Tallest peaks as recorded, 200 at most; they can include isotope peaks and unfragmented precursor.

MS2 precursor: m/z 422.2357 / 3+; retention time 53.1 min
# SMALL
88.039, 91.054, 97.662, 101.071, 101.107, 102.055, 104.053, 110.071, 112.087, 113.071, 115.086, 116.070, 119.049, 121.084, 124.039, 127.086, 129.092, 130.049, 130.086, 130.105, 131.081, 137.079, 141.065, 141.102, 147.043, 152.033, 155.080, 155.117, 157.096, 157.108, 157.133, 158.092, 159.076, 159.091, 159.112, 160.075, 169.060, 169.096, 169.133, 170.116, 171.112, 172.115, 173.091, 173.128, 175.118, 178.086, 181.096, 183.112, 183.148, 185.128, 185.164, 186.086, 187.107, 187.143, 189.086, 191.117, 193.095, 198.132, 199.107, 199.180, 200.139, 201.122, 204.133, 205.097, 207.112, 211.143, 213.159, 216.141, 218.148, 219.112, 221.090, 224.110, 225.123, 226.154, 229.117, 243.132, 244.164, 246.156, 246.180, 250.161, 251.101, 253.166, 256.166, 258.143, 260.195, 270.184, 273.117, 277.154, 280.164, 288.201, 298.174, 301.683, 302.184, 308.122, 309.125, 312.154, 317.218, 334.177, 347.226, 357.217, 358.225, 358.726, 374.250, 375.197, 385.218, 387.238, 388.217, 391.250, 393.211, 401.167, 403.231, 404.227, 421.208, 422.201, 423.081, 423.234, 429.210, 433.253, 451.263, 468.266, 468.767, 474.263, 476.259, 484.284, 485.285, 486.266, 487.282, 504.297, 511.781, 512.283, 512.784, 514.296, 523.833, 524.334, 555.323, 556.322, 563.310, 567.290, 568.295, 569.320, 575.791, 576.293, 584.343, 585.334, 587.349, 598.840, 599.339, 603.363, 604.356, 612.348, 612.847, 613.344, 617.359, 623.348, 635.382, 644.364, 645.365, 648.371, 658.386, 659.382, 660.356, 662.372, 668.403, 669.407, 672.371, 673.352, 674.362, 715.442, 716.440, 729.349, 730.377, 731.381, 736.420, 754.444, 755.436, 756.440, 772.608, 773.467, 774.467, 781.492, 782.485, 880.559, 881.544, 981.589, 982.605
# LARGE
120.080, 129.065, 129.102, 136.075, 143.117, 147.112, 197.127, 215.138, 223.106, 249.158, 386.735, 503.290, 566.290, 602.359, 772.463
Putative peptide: EISYGLVERAK (99%)
Calculated monoisotopic mass: 1263.6823 Da; Precursor error: +2.3 ppm; Share of listed intensity explained: 39%; Backbone bonds with an ion: 9 of 10; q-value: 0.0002
Explained peaks:
147.112: y1
218.148: y2
374.250: y3
503.290: y4
602.359: y5
301.683: y5 2+
715.442: y6
358.225: y6 2+
772.463: y7
386.735: y7 2+
468.266: y8 2+
511.781: y9 2+
243.132: b2
129.102: y1-H2O
130.086: y1-NH3
200.139: y2-H2O
201.122: y2-NH3
485.285: y4-H2O
486.266: y4-NH3
584.343: y5-H2O
585.334: y5-NH3
755.436: y7-NH3
225.123: b2-H2O
312.154: b3-H2O
102.055: a1
215.138: a2
308.122: int. SYG
334.177: int. YGL
385.218: int. VER
421.208: int. ISYG
101.107: K immonium
112.087: R-NH3 immonium
136.075: Y immonium
130.105: y1-H2O isotope
137.079: Y immonium isotope
216.141: a2 isotope
302.184: y5 2+ isotope
309.125: int. SYG isotope
358.726: y6 2+ isotope
387.238: y7 2+ isotope
468.767: y8 2+ isotope
504.297: y4 isotope
512.283: y9 2+ isotope
512.784: y9 2+ 2nd isotope
603.363: y5 isotope
716.440: y6 isotope
756.440: y7-NH3 isotope
773.467: y7 isotope
774.467: y7 2nd isotope

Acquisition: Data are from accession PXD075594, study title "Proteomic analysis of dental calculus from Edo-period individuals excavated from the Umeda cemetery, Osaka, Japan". Proteins were subjected to digestion with trypsin. Data were collected with HCD fragmentation on Q Exactive Plus.